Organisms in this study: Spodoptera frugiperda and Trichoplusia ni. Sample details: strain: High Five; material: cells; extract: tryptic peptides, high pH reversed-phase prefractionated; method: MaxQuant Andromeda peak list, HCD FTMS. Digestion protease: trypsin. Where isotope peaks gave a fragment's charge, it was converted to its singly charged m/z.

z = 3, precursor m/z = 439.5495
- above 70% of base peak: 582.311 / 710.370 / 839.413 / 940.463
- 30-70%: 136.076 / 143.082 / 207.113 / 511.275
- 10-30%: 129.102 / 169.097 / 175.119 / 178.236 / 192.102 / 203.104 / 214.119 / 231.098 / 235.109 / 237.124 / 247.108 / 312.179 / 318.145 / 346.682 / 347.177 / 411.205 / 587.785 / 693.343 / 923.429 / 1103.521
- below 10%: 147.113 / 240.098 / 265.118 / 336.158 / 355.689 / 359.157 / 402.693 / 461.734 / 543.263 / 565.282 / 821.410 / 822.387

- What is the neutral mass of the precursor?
  Applying (m/z − 1.00728) × 3 yields 1315.627 Da.

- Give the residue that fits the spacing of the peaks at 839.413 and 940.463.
  With a residue mass of 101.048, threonine (T) matches the gap of 101.050.

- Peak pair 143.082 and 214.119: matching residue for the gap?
  The residue matching the gap of 71.037 is alanine (A), residue mass 71.037.

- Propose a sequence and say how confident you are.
  AAAYTEQAAQHR
Certainty: almost certain

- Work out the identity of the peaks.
  y1	175.119
y2	312.179
y4	511.275
y5	582.311
y6	710.370
y6++	355.689
y7	839.413
y8	940.463
y9	1103.521
y10++	587.785
b2	143.082
b3	214.119
y5-NH3	565.282
y6-NH3	693.343
y6-NH3++	347.177
y7-H2O	821.410
y7-NH3	822.387
y7-H2O++	411.205
y8-NH3	923.429
y8-H2O++	461.734
y9-H2O++	543.263
int. TE-CO	203.104
int. AY-CO	207.113
int. TE	231.098
int. AY	235.109
int. YT-CO	237.124
int. YT-H2O	247.108
int. YT	265.118
int. AYT-H2O	318.145
int. AYT	336.158
int. TEQ	359.157
immonium Y	136.076

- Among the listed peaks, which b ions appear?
  b2 and b3.

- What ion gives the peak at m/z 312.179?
  At m/z 312.179 the ion is y2, which denotes the last 2 residues (HR), charge 1+.

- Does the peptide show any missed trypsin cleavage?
  There are none.